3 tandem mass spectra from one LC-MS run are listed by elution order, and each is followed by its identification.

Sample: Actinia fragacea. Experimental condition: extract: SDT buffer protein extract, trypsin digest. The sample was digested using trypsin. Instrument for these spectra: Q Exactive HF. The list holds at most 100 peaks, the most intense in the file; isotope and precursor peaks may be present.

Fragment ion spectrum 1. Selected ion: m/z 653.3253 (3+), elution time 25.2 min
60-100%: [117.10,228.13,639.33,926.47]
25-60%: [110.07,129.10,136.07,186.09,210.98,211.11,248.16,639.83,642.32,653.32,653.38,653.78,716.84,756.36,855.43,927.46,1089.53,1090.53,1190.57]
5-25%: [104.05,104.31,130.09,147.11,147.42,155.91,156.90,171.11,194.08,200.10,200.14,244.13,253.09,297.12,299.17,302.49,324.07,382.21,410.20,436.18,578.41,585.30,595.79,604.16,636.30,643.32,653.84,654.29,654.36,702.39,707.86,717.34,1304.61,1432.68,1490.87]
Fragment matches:
- 147.11: y1
- 248.16: y2
- 585.30: y5
- 642.32: y6
- 756.36: y7
- 855.43: y8
- 926.47: y9
- 1089.53: y10
- 1190.57: y11
- 595.79: y11++
- 1304.61: y12
- 1432.68: y14
- 716.84: y14++
- 228.13: b2
- 299.17: b3
- 129.10: y1-H2O
- 130.09: y1-NH3
- 211.11: b2-NH3
- 200.14: a2
- 653.32: precursor+++
- 171.11: internal LG
- 186.09: internal AN
- 200.10: internal QA
- 110.07: immonium H
- 136.07: immonium Y
- 643.32: y6 13C
- 717.34: y14++ 13C
- 1090.53: y10 13C
Ranked matches:
* VQANLGANTYAVNGHAETK (confidence 90%)
Calculated monoisotopic mass: 1956.9654 Da; Neutral mass: 1956.954 Da

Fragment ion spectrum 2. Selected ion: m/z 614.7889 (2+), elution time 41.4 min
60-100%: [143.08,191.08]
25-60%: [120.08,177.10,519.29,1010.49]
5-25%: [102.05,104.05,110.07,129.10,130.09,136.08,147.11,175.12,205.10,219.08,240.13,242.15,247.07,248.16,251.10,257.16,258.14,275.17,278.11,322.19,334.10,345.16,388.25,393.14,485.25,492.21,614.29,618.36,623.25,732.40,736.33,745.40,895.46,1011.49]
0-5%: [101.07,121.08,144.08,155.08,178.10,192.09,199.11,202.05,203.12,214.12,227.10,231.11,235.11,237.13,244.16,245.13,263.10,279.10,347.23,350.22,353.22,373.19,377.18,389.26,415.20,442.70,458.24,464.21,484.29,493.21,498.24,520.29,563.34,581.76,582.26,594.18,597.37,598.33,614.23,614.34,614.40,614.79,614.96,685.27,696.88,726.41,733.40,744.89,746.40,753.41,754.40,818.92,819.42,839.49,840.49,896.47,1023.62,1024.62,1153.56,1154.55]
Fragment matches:
- 147.11: y1
- 275.17: y2
- 388.25: y3
- 519.29: y4
- 618.36: y5
- 732.40: y6
- 895.46: y7
- 1010.49: y8
- 219.08: b2
- 334.10: b3
- 129.10: y1-H2O
- 130.09: y1-NH3
- 257.16: y2-H2O
- 258.14: y2-NH3
- 594.18: b5-NH3
- 191.08: a2
- 614.79: precursor++
- 345.16: internal NVM
- 373.19: internal MLQ
- 377.18: internal YNV
- 393.14: internal DYN
- 458.24: internal NVML
- 492.21: internal DYNV
- 101.07: immonium Q
- 104.05: immonium M
- 136.08: immonium Y
- 192.09: a2 13C
- 389.26: y3 13C
- 493.21: internal DYNV 13C
- 520.29: y4 13C
- 733.40: y6 13C
- 896.47: y7 13C
- 1011.49: y8 13C
Ranked matches:
* SMDYNVMLQK (confidence 99%)
Calculated monoisotopic mass: 1227.5628 Da; Neutral mass: 1227.563 Da
Likely also present: GFMNSSGHAILEIHVTK/3 at m/z 614.32, with b2 205.10, y2 248.16, y3 347.23, y4 484.29, y5 597.37, y6 726.41, y7 839.49, y9 1023.62

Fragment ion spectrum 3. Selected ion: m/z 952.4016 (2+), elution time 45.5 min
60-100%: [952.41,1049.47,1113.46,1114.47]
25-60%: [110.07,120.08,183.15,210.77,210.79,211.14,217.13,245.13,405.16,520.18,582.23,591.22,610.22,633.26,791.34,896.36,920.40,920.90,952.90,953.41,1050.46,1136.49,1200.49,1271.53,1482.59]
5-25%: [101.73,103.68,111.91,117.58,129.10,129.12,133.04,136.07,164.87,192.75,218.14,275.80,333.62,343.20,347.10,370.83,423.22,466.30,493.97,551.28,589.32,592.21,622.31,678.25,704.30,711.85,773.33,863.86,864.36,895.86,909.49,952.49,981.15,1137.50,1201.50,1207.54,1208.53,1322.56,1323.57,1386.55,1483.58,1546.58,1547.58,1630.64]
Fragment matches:
- 423.22: y3
- 551.28: y4
- 622.31: y5
- 1113.46: y9
- 1200.49: y10
- 1271.53: y11
- 1386.55: y12
- 1546.58: y13
- 895.86: y15++
- 211.14: b2
- 633.26: b5
- 704.30: b6
- 791.34: b7
- 129.10: y1-H2O
- 952.41: y8-CH4SO
- 1049.47: y9-CH4SO
- 1136.49: y10-CH4SO
- 1207.54: y11-CH4SO
- 1322.56: y12-CH4SO
- 1482.59: y13-CH4SO
- 863.86: y15-CH4SO++
- 773.33: b7-H2O
- 183.15: a2
- 920.40: precursor-CH4SO++
- 347.10: internal C[+57.0215]DA
- 405.16: internal PFC[+57.0215]
- 520.18: internal PFC[+57.0215]D
- 591.22: internal PFC[+57.0215]DA
- 678.25: internal PFC[+57.0215]DAS
- 120.08: immonium F
- 133.04: immonium C(cam)
- 864.36: y15-CH4SO++ 13C
- 896.36: y15++ 13C
- 920.90: precursor-CH4SO++ 13C
- 953.41: y8-CH4SO 13C
- 1114.47: y9 13C
- 1137.50: y10-CH4SO 13C
- 1201.50: y10 13C
- 1208.53: y11-CH4SO 13C
- 1323.57: y12-CH4SO 13C
- 1483.58: y13-CH4SO 13C
- 1547.58: y13 13C
Ranked matches:
* LPFC[+57.0215]DASPC[+57.0215]SM[+15.9949]AQFEK (confidence 99%)
Calculated monoisotopic mass: 1902.7950 Da; Neutral mass: 1902.789 Da